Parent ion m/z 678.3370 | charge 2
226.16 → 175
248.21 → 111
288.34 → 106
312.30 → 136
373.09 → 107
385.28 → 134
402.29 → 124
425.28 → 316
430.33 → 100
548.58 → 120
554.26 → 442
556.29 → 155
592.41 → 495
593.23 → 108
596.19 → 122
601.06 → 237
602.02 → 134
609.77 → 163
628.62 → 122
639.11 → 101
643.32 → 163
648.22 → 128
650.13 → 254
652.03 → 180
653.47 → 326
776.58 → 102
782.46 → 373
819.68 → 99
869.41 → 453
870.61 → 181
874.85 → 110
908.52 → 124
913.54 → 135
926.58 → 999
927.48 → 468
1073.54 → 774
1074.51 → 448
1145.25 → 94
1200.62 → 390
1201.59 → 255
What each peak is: 312.30: y2, 425.28: y3, 554.26: y4, 653.47: y5, 782.46: y6, 869.41: y7, 926.58: y8, 1073.54: y9, 1201.59: y10, 650.13: y11++, 430.33: b4, 1200.62: b11, 908.52: y8-H2O, 556.29: b6-H2O, 402.29: a4, 870.61: y7 13C, 927.48: y8 13C, 1074.51: y9 13C
Call: GPQFGSEVELRH
Posterior probability: 99%
Formula: C59H90N18O19; Calculated monoisotopic mass: 1354.6630 Da; Mass error: -2.6 ppm; Explained intensity: 66%; Cleavages seen: 11 of 11; Peptide ends: one end was not made by the enzyme; Stretches of unproven order: none

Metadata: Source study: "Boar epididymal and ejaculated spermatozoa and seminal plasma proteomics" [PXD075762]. Source species: Sus scrofa domesticus. SDS protein extraction, SDS-PAGE (4-20%) cut into 20 bands, in-gel digestion, C18 zip-tip cleanup; nanoLC (PepMap C18 50 cm, 90 min gradient) on LTQ Orbitrap Velos, positive DDA top-20 CID. Experimental condition: strain: Pietrain; material: ejaculated spermatozoa; health: mature fertile; fraction: gel band 3; extract: SDS extraction, SDS-PAGE in-gel tryptic digest. Proteins were digested with trypsin. Mass spectrometer LTQ Orbitrap Velos, fragmentation CID. Fragment tolerance: 0.5 m/z.